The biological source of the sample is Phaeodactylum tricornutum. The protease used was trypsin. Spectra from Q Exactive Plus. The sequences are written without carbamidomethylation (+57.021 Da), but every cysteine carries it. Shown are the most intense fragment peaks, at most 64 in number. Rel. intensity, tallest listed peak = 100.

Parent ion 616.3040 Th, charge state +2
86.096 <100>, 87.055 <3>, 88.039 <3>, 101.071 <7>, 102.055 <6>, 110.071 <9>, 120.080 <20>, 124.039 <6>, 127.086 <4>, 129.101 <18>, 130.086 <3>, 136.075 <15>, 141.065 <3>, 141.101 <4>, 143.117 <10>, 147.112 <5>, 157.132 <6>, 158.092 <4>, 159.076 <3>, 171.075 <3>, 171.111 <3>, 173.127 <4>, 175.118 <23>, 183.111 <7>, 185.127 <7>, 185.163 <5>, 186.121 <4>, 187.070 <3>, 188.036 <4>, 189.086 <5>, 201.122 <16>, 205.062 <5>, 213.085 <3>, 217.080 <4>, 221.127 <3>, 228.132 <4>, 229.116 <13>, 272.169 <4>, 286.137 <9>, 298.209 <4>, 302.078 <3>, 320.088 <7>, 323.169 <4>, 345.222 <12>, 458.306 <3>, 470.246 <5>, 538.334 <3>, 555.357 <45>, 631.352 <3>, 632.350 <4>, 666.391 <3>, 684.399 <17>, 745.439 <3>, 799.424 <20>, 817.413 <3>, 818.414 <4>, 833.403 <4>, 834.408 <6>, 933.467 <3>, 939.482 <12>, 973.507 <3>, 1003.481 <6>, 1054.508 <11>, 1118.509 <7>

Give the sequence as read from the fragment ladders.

With a charge of 2+, the precursor at m/z 616.3040 amounts to 1230.593 Da as a neutral molecule.

The y series is read from the C-terminus and starts from water plus a proton (19.018):
y1 175.118: +156.100 = R
y3 345.222: +170.104 = a mass that would fit A + V, or G + L/I
y4 458.306: +113.084 = L/I
y5 555.357: +97.051 = P
y6 684.399: +129.042 = E
y7 799.424: +115.025 = D
y9 1003.481: +204.057 = a mass that would fit G + M(+15.99)
y10 1118.509: +115.028 = D
From: last y ion; to: whole peptide (MH+); difference: 113.09 = L/I

With a proton (1.007) as the starting point, the b ladder from the N-terminus reads:
b2 229.116: +228.109 = a mass that would fit D + L/I, or E + V, or M + P
b3 286.137: +57.021 = G

b 286.137 plus y 799.424 differs from the neutral mass plus two protons by 147.05 = M(+15.99)

What the steps support is LDGM[Oxidation]DEPL[170.104]R; they leave the rest open. Read L as L or I.

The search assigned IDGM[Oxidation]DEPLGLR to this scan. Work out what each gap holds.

170.104: GL, 170.106 by calculation
Its calculated mass is 1230.591 Da, and the precursor gives 1230.593.

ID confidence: very strong
What each peak is: [(86.10, "immonium L/I"), (555.36, "y5"), (175.12, "y1"), (799.42, "y7"), (684.40, "y6"), (201.12, "a2"), (229.12, "b2"), (939.48, "y9-64"), (345.22, "y3"), (1054.51, "y10-64"), (143.12, "internal LG-28"), (286.14, "b3"), (1118.51, "y10"), (320.09, "internal DGM[Oxidation]"), (102.06, "immonium E"), (1003.48, "y9"), (205.06, "internal GM[Oxidation]"), (158.09, "y1-17"), (88.04, "immonium D"), (171.11, "internal LG"), (666.39, "y6-18"), (538.33, "y5-17"), (458.31, "y4")]